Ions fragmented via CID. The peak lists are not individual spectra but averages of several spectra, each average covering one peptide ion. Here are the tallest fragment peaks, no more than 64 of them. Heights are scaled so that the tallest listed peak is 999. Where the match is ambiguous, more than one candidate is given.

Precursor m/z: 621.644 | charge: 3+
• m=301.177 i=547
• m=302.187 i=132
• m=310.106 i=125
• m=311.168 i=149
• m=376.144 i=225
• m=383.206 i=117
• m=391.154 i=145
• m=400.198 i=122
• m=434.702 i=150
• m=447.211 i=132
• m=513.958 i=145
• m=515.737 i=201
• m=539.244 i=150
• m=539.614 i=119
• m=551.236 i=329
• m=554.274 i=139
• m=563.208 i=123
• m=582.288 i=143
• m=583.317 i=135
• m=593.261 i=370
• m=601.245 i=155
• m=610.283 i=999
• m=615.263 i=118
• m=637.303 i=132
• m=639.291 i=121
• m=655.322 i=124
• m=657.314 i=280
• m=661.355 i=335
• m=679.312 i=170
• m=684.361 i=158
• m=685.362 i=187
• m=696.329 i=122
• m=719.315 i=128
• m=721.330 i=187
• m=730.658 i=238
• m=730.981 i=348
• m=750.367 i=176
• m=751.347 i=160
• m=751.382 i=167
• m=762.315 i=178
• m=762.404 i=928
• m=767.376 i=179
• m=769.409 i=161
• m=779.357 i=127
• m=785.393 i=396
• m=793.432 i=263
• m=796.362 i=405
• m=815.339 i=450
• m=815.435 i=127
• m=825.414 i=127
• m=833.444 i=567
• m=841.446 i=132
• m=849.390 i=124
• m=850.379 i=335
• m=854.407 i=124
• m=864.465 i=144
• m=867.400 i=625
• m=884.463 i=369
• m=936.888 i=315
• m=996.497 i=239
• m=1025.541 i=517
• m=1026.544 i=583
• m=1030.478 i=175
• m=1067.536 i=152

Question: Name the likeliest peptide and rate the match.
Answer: PVNNNAWAYATNFVPGK, 99%

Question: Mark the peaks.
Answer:
b6 610.283
y7 762.404
b8 867.400
y8 833.444
y3 301.177
b7 796.362
b6-NH3 593.261
y6 661.355
b8-NH3 850.379
y9 996.497
b9 1030.478
y10 1067.536
b5 539.244
b3 311.168
a6 582.288
y8-H2O 815.435
b8-H2O 849.390

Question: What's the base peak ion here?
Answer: Peak at m/z 610.283, assigned b6: the first 6 residues (PVNNNA), charge 1+.